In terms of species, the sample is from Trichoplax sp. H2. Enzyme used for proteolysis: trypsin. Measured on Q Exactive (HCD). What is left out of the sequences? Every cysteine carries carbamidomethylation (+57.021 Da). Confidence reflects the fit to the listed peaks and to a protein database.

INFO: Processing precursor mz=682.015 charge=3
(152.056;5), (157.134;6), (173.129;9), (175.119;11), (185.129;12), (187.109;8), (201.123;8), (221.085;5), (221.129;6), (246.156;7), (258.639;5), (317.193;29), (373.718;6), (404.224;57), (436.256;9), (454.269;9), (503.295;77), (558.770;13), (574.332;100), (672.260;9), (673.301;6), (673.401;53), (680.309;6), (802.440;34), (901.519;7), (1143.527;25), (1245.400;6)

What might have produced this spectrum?
- LASTVQGNQEDVEVAVSAAR (0.99)

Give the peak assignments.
a2 (157.134); TV-CO internal (173.129); y1 (175.119); b2 (185.129); VS internal (187.109); TV internal (201.123); y2 (246.156); y3 (317.193); y4 (404.224); b5-H2O (454.269); y5 (503.295); y6 (574.332); y7 (673.401); y8 (802.440); y9 (901.519); b11 (1143.527)